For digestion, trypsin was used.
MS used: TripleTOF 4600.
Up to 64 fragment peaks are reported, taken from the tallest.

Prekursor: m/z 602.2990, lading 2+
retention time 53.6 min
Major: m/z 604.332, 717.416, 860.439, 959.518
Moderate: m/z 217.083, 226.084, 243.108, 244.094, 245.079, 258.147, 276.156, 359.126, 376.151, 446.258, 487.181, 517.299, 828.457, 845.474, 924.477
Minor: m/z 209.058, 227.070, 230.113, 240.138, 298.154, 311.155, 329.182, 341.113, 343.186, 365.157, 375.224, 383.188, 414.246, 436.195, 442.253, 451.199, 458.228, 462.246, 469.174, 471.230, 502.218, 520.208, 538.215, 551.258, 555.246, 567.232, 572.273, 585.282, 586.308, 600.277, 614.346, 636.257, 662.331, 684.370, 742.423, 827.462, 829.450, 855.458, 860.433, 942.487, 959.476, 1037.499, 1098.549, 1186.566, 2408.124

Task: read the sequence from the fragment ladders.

The precursor at m/z 602.2990 with charge 2+ has a neutral mass of 1202.583 Da.

From a start of water plus a proton (19.018), the y ions read from the C-terminal end:
y2 276.156: +257.138 = a gap consistent with E + K, or R + T
y3 375.224: +99.068 = V
y4 446.258: +71.034 = A
y5 517.299: +71.041 = A
y6 604.332: +87.033 = S
y7 717.416: +113.084 = L/I
y8 845.474: +128.058 = Q
y9 959.518: +114.044 = N
MH+ exceeds the last y ion by 244.07, corresponding to a gap consistent with D + E, or M(+15.99) + P

b series, read from the N-terminus, beginning at a proton (1.007):
b2 245.079: +244.072 = a gap consistent with D + E, or M(+15.99) + P
b4 487.181: +242.102 = a gap consistent with N + Q

These singly charged ions give only part of the sequence: [gap 244.072]NQLSAAV[gap 257.138]. L = Leu or Ile.

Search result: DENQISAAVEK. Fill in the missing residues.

The gap of 244.072 is DE, calculated 244.070.
The gap of 257.138 is EK, calculated 257.138.
Whole peptide: calculated 1202.578 Da, measured 1202.583.

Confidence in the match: 99%
Peak annotations: 217.08 = a2 | 226.08 = int(EN-H2O) | 227.07 = b2-H2O | 230.11 = int(SAA) | 243.11 = int(NQ) | 244.09 = int(EN) | 245.08 = b2 | 258.15 = y2-H2O | 276.16 = y2 | 329.18 = int(QIS) | 341.11 = b3-H2O | 375.22 = y3 | 446.26 = y4 | 487.18 = b4 | 517.30 = y5 | 604.33 = y6 | 717.42 = y7 | 827.46 = y8-H2O | 845.47 = y8 | 942.49 = y9-NH3 | 959.52 = y9